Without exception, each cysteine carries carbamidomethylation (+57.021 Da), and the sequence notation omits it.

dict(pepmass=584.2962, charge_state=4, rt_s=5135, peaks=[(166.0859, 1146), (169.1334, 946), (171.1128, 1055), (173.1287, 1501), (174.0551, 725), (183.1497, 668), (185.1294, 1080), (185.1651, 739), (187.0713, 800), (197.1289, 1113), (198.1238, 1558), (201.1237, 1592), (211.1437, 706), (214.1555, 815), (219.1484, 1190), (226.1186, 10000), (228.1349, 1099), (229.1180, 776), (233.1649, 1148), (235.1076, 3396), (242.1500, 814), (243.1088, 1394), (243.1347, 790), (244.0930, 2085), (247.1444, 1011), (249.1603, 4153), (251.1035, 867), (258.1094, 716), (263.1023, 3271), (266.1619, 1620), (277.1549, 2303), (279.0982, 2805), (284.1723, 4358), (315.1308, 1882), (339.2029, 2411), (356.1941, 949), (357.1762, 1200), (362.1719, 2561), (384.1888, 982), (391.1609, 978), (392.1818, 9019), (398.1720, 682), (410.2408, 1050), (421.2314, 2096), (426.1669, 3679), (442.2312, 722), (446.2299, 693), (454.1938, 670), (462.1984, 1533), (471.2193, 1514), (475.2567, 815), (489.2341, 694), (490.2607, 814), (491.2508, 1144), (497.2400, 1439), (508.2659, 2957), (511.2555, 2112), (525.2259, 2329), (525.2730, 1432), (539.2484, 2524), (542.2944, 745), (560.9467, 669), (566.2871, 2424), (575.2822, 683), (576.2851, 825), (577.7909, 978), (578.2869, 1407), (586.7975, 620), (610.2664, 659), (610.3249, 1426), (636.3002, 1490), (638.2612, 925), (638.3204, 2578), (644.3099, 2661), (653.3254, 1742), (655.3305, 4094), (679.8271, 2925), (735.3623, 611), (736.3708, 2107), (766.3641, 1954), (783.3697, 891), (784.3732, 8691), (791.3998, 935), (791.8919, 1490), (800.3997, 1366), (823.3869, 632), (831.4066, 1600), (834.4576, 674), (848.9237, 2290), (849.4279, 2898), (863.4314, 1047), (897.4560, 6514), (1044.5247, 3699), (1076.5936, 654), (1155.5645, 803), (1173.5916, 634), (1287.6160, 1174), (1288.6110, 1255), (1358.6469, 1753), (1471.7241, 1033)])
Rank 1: IYDFVPQIADQFIEFSHHK
Assignment confidence: 99%
Other possibilities: none found
Formula: C111H156N26O30 | Intensity explained: 78% | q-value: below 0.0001 | From protein: HEAT repeat domain containing protein (EHI_151640, C4LSK5) | Neutral mass: 2333.156 Da
Identified fragments: int. PQ at 226.1186, b_3 at 392.1818, y_6 at 784.3732, y_7 at 897.4560, y_2 at 284.1723, a_2 at 249.1603, y_5 at 655.3305, y_8 at 1044.5247, int. YDF at 426.1669, int. FS at 235.1076, int. DF at 263.1023, y_4 at 508.2659, y_11 2+ at 679.8271, y_14 2+ 13C at 849.4279, int. YD at 279.0982, y_10 2+ at 644.3099, b_5 at 638.3204, int. DFV at 362.1719, b_4 at 539.2484, y_14 3+ at 566.2871, int. PQI at 339.2029, b_2 at 277.1549, y_14 2+ at 848.9237, a_4 at 511.2555, y_12 2+ at 736.3708, y_3 at 421.2314, int. DQ at 244.0930, y_6-H2O at 766.3641, int. ADQ at 315.1308, y_11 at 1358.6469, int. PQIADQ at 653.3254, y_2-H2O at 266.1619, int. PQ-CO at 198.1238, int. ADQF at 462.1984, y_13-NH3 2+ at 791.8919, a_5 at 610.3249, y_9-NH3 2+ at 578.2869, y_13 2+ at 800.3997, y_10 13C at 1288.6110, int. FV-CO at 219.1484, y_10 at 1287.6160, y_12 3+ at 491.2508, int. VP at 197.1289, int. IA at 185.1294, int. PQIA at 410.2408, b_7 at 863.4314, y_12 at 1471.7241, int. FV at 247.1444, y_9-H2O 2+ at 577.7909, int. DQF at 391.1609, int. VP-CO at 169.1334, y_13-H2O 2+ at 791.3998, int. YD-CO at 251.1035, int. QI-CO at 214.1555, int. QI at 242.1500, y_9-NH3 at 1155.5645, int. AD at 187.0713, int. IE at 243.1347, y_9 2+ at 586.7975, b_6 at 735.3623

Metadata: Sample species: Entamoeba histolytica HM-1:IMSS. Recorded for this sample: strain: HM-1:IMSS; material: trophozoites; genotype: HA-EhRacM overexpression; treatment: DSP crosslinking; medium: BIS medium; extract: anti-HA co-immunoprecipitation eluate. The protease used was trypsin. The measurements were made on Orbitrap Fusion Lumos.